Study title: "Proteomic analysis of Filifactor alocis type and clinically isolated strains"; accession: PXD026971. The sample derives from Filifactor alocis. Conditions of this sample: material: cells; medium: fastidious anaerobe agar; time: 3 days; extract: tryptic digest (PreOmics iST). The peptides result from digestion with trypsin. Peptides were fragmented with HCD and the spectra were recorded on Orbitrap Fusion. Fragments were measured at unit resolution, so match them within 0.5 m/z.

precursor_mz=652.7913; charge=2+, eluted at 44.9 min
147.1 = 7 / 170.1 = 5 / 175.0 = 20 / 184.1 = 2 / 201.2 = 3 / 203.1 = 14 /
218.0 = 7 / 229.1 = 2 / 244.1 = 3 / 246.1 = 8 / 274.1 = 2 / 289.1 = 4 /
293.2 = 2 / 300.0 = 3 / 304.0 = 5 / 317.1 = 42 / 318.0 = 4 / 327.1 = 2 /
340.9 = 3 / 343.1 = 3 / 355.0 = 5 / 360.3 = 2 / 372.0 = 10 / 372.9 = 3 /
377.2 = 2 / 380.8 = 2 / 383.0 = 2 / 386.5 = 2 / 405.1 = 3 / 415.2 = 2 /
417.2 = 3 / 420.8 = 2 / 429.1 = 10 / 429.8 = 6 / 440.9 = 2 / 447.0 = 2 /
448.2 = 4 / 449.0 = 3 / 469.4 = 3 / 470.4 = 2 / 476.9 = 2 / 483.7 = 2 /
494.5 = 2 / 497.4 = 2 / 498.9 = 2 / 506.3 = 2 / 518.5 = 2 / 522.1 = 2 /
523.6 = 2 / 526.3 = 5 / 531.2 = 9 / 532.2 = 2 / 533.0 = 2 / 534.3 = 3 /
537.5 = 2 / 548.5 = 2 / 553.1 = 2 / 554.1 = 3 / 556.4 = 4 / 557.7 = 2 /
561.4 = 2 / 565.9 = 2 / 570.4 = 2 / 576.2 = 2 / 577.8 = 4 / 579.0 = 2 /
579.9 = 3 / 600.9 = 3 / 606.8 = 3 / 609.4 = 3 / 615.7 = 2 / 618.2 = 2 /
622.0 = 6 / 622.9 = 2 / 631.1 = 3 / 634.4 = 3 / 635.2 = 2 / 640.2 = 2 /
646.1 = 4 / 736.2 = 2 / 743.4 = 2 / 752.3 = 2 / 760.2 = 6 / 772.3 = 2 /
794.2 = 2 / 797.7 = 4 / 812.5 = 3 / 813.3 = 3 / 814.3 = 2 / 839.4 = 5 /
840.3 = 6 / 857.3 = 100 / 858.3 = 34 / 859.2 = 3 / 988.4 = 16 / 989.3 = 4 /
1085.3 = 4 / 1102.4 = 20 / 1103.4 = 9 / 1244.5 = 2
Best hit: AMNMPNDNIER
Match confidence: confident, 99%
Runners-up: none close
Mass error: +2.4 ppm | Matched intensity: 60% | Backbone bonds with an ion: 7 of 10 | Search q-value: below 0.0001 | Source protein: Probable transcriptional regulatory protein HMPREF0389_00396 (HMPREF0389_00396, D6GS40)
Fragment matches: y2 (304.0) | y3 (417.2) | y4 (531.2) | y6 (760.2) | y7 (857.3) | y7^2 (429.1) | y8 (988.4) | y9 (1102.4) | b2 (203.1) | b3 (317.1) | b4 (448.2) | y7-18 (839.4) | y7-17 (840.3) | b3-17 (300.0) | a3 (289.1) | a6 (631.1) | a2 or y1 (175.0) | y6-18^2 or y6-17^2 (372.0) | y4 isotope (532.2) | y7 isotope (858.3) | y8 isotope (989.3) | y9 isotope (1103.4)